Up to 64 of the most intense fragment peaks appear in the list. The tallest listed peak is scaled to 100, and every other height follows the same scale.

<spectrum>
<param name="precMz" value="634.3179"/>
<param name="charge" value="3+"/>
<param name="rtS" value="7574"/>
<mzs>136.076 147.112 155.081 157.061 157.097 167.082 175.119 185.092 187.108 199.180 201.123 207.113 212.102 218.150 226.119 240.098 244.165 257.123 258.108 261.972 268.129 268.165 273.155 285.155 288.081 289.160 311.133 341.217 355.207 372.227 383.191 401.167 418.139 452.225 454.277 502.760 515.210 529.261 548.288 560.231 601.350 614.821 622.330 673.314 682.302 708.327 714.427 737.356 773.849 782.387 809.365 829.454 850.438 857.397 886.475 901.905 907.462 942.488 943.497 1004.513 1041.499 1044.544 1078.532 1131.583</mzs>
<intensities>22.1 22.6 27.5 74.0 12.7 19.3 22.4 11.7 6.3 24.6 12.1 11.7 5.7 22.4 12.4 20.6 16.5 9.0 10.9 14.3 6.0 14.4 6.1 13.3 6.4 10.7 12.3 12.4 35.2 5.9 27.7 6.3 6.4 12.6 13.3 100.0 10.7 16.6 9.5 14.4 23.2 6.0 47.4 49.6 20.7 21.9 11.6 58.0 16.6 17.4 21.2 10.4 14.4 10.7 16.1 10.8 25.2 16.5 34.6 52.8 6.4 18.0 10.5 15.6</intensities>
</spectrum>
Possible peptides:
1) SGKN[Deamidated]GDLPSTGGDIFVHAK: 95%
Mods: deamidation on N4
Elemental formula: C82H129N23O29
Calculated monoisotopic mass: 1899.9327 Da
Precursor mass error: -0.4 ppm
Share of listed intensity explained: 32%
Bond coverage: 15 of 18
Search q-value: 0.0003
Protein match: Dyp-type peroxidase (TRIADDRAFT_20245, B3RLX2)
Location: 79-97
Measured neutral mass: 1899.932 Da
Fragment annotation: 147.112 y1; 218.150 y2; 355.207 y3; 454.277 y4; 601.350 y5; 714.427 y6; 829.454 y7; 886.475 y8; 943.497 y9; 1044.544 y10; 1131.583 y11; 614.821 y12^2; 907.462 y18^2; 273.155 b3; 560.231 b6; 673.314 b7; 857.397 b9; 201.123 y2-NH3; 288.081 int N[Deamidated]GD; 383.191 int GDLP; 401.167 int N[Deamidated]GDL; 515.210 int PSTGGD

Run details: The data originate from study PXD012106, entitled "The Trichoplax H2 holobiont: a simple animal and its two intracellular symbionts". Organism(s): Trichoplax sp. H2. Recorded for this sample: material: whole animals. Proteins were subjected to digestion with trypsin. Spectra from Q Exactive, fragmentation method HCD.